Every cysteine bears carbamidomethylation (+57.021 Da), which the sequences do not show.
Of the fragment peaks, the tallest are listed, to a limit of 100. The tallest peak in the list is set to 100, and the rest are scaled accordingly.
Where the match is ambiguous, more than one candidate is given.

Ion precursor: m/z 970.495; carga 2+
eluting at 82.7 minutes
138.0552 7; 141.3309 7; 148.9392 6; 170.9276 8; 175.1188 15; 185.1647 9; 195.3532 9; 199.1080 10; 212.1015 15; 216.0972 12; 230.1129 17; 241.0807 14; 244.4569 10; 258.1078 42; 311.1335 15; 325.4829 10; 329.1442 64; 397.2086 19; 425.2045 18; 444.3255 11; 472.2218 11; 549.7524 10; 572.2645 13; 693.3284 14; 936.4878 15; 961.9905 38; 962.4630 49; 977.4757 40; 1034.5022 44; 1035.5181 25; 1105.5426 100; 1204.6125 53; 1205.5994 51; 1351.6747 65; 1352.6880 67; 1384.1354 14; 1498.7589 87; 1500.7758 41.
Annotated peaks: 230.1129 is a2 | 241.0807 is b2-NH3 | 258.1078 is b2 | 311.1335 is b3-H2O | 329.1442 is b3 | 425.2045 is b4-NH3 | 572.2645 is b5-NH3 | 977.4757 is y8 | 1034.5022 is y9 | 1105.5426 is y10 | 1204.6125 is y11 | 1351.6747 is y12 | 1352.6880 is y12 isotope | 1498.7589 is y13
Top hit: QEAIFFVAGTSREEVEK
Certainty: 0.99
Modifications: none
Chemical formula: C86H134N22O29
Calculated monoisotopic mass: 1938.9687 Da
Intensity explained: 61%
Backbone bonds with an ion: 8 of 16
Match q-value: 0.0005
Protein: HSP90B (MEDL_30224, A0A8S3SEB5)
Position in protein: 198-214
Species: Mytilus edulis
Residues the ladder does not order: Q1-E2, T10-K17

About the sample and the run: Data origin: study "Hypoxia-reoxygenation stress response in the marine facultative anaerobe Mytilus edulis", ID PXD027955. Sample source (organism): Mytilus edulis. The sample: material: digestive gland mitochondria; extract: phosphoprotein enrichment; treatment: hypoxia-reoxygenation (10 min anoxia, 15 min reoxygenation). Peptides were generated by digestion with trypsin. The mass spectrometer was Q Exactive.